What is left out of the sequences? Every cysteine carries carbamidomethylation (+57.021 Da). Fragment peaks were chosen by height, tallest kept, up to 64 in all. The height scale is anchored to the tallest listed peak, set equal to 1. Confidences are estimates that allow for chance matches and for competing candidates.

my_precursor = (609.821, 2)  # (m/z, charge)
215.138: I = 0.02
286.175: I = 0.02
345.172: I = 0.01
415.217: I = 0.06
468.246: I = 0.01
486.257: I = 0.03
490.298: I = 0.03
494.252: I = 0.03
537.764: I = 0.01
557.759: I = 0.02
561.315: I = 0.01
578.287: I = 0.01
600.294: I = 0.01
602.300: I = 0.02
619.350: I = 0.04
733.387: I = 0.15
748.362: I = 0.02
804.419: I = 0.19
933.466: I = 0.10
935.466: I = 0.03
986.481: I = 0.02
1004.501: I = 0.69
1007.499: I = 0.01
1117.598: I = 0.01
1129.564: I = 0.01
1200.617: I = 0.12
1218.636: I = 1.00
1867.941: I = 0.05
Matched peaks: 215.138 -> b2 | 286.175 -> b3 | 415.217 -> b4 | 468.246 -> b5-H2O | 486.257 -> b5 | 490.298 -> y3 | 600.294 -> b6 | 619.350 -> y4 | 733.387 -> y5 | 804.419 -> y6 | 933.466 -> y7 | 986.481 -> y8-H2O | 1004.501 -> y8 | 1117.598 -> y9 | 1218.636 -> prec
Best candidate: TIAEANEK(+86.04)TR
Probability correct: 90%
Formula: C50H87N15O20 | Theoretical neutral mass: 1217.6252 Da | Backbone bonds with an ion: 7 of 9 | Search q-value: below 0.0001 | Source protein: Laminin subunit gamma-1 (Lamc1, P02468) | Position in protein: 1395-1404 | Species: Mus musculus | Observed mass: 1217.627 Da

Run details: Biological source: Mus musculus. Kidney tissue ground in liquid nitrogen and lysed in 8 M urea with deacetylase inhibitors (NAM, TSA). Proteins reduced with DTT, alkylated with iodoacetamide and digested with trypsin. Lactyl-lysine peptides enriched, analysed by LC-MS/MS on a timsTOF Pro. Conditions of this sample: material: kidney. Proteins were cut into peptides with trypsin. The instrument used was timsTOF Pro. Fragment m/z values are singly charged equivalents where a charge could be assigned, and as recorded otherwise.